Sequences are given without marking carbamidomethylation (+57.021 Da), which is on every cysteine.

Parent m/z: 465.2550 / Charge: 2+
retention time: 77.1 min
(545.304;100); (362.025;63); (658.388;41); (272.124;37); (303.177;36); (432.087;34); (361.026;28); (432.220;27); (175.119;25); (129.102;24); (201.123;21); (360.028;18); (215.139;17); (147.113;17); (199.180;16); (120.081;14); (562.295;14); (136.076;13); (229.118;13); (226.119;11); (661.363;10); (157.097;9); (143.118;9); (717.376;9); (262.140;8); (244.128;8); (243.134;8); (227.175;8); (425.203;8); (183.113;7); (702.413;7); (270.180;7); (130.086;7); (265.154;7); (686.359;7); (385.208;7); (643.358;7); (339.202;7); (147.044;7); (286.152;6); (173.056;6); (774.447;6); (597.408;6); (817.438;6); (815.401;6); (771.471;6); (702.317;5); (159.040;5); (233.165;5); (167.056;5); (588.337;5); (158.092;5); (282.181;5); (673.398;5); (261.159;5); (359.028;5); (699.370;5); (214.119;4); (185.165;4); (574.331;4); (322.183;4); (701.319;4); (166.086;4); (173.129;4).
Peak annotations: y1-NH3 (158.092), b1 (159.040), y1 (175.119), a2 (244.128), b2 (272.124), y2-NH3 (286.152), y2 (303.177), b3 (385.208), y3 (432.220), y4 (545.304), y5 (658.388), y6 (771.471)
Top hit: [Carbamyl]-DLIIEQR (90%)
Theoretical neutral mass: 928.4978 Da
Matched intensity: 36%
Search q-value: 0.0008
From protein: Vigilin (HDLBP, Q00341)
Protein's organism: Homo sapiens
Precursor neutral mass: 928.495 Da

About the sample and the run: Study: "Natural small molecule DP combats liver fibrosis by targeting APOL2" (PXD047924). The sample derives from Homo sapiens. Conditions of this sample: strain: LX-2; material: hepatic stellate cells (live-cell labeling); comparison: 20 µM DP-PT probe versus 20 µM DP-PT probe plus 100 µM DP. The protease here was trypsin. Acquired on Q Exactive with HCD.